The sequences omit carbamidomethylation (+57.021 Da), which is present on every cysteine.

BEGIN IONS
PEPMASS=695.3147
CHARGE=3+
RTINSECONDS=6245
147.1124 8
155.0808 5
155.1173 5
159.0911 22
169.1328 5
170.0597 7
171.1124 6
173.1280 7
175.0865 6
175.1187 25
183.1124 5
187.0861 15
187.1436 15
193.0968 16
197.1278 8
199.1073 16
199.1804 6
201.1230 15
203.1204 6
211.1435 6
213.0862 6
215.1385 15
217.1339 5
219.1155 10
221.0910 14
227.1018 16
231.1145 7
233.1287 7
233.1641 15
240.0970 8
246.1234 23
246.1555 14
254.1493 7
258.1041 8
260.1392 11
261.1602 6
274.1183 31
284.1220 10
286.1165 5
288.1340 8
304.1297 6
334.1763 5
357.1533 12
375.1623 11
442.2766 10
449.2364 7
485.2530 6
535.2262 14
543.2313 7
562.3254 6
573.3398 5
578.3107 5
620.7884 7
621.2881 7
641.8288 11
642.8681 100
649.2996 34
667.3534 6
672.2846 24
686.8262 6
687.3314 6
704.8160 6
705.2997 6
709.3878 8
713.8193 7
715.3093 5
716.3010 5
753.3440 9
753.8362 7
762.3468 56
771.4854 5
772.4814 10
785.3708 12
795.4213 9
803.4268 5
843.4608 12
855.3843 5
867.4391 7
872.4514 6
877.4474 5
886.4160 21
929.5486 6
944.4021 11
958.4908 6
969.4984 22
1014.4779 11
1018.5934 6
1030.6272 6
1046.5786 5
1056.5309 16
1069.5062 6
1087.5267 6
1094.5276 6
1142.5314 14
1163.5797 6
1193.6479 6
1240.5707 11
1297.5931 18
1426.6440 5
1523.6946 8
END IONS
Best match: SWTWPEGPEQTLHCEAR - high, 99%
PTMs: only the fixed ones
Intensity explained: 38%
Bonds covered: 13 of 16
From protein: Intercellular adhesion molecule 5 (Icam5, Q60625)
Residues: 418-434
Organism: Mus musculus
Residues whose order the peaks leave open: S1-W2, P8-E9, C14-E15
Assigned peaks: W immonium (159.0911), y(1) (175.1187), a(2) (246.1234), y(2) (246.1555), b(2) (274.1183), internal PEG (284.1220), b(3)-H2O (357.1533), b(3) (375.1623), y(4) (535.2262), b(4)-H2O (543.2313), y(10)++ (620.7884), y(10)++ isotope (621.2881), y(11)++ (649.2996), y(5) (672.2846), y(12)-H2O++ (704.8160), y(12)-NH3++ (705.2997), y(12)++ (713.8193), y(13)-H2O++ (753.3440), y(13)-NH3++ (753.8362), y(13)++ (762.3468), y(6) (785.3708), y(7) (886.4160), y(8) (1014.4779), y(10) (1240.5707), y(11) (1297.5931), y(12) (1426.6440), y(13) (1523.6946)

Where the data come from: The sample derives from Mus musculus. Proteins were subjected to digestion with trypsin. Which instrument and fragmentation? Q Exactive Plus and HCD.